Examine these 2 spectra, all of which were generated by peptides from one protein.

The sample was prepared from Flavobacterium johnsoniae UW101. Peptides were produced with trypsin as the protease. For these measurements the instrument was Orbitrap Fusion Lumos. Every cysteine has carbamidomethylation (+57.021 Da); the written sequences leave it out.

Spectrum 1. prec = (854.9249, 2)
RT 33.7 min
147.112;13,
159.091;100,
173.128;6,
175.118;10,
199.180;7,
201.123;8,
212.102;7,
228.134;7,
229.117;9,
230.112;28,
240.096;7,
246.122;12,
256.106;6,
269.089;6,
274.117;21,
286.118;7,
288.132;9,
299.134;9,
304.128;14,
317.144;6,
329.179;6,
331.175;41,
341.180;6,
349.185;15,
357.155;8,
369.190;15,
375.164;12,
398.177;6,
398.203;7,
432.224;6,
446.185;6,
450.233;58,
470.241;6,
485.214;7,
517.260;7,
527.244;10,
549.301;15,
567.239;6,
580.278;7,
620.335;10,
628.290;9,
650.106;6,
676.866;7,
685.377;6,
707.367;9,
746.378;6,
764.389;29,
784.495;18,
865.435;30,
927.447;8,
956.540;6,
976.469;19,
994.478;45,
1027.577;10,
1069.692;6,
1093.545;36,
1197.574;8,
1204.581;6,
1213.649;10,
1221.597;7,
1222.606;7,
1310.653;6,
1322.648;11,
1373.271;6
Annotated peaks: y1 147.112, y2 349.185, y3 450.233, y4 549.301, y5 620.335, y6 707.367, y7 764.389, y8 865.435, y9 994.478, y10 1093.545, y11 1221.597, y12 1322.648, b2 201.123, y2-H2O 331.175, y3-H2O 432.224, y7-H2O 746.378, y9-H2O 976.469, y11-NH3 1204.581, b3-H2O 369.190, b4-H2O 470.241, b8-H2O 927.447, a2 173.128, internal TQ-H2O 212.102, internal QV 228.134, internal VE 229.117, internal TQ 230.112, internal SW-CO 246.122, internal SW-H2O 256.106, internal SW 274.117, internal TW[Oxidation]-H2O 286.118, internal WT 288.132, internal TW[Oxidation] 304.128, internal TGSA 317.144, internal TQV 329.179, internal SWT-H2O 357.155, internal SWT 375.164, Imm-W 159.091, y11 M+1 1222.606
Possible identities:
1. ISWTQVETGSAVTW[Oxidation]K | strong, 90%

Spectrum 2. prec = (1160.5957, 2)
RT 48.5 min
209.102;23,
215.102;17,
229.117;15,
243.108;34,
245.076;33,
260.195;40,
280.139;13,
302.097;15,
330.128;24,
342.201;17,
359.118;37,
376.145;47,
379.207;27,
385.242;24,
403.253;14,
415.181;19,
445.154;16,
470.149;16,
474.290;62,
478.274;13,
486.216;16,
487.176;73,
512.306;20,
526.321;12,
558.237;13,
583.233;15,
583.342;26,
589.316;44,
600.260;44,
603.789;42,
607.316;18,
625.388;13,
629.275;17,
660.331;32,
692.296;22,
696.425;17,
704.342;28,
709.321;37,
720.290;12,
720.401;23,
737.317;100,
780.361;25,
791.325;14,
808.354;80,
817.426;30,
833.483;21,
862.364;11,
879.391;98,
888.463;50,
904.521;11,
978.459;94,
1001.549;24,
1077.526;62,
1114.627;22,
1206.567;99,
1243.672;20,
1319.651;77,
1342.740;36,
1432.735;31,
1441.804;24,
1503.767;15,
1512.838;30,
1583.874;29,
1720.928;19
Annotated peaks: y2 260.195, y3 403.253, y4 474.290, y5 589.316, y6 704.342, y7 817.426, y8 888.463, y9 1001.549, y10 1114.627, y11 1243.672, y12 1342.740, y13 1441.804, y14 1512.838, y15 1583.874, y16 1720.928, b2 245.076, b3 359.118, b4 487.176, b5 600.260, b6 737.317, b7 808.354, b8 879.391, b9 978.459, b10 1077.526, b11 1206.567, b11²⁺ 603.789, b12 1319.651, b12²⁺ 660.331, b13 1432.735, b14 1503.767, y3-H2O 385.242, b4-NH3 470.149, b5-NH3 583.233, b6-NH3 720.290, b7-NH3 791.325, b8-NH3 862.364, a6 709.321, a7 780.361, internal HA 209.102, internal AE[Methyl] 215.102, internal VE 229.117, internal NQ 243.108, internal HAA 280.139, internal DDA 302.097, internal DAE[Methyl] 330.128, internal VEL 342.201, internal QLH 379.207, internal ALDD 415.181, internal DDAE[Methyl] 445.154
Possible identities:
1. DENQLHAAVVELIALDDAE[Methyl]IK | strong, 90%

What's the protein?
FeS assembly protein SufB (Fjoh_1184, A5FKQ8).

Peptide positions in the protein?
DENQLHAAVVELIALDDAEIK (247-267), ISWTQVETGSAVTWK (301-315).

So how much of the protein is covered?
The protein has 482 residues and they cover 36 of them (7%).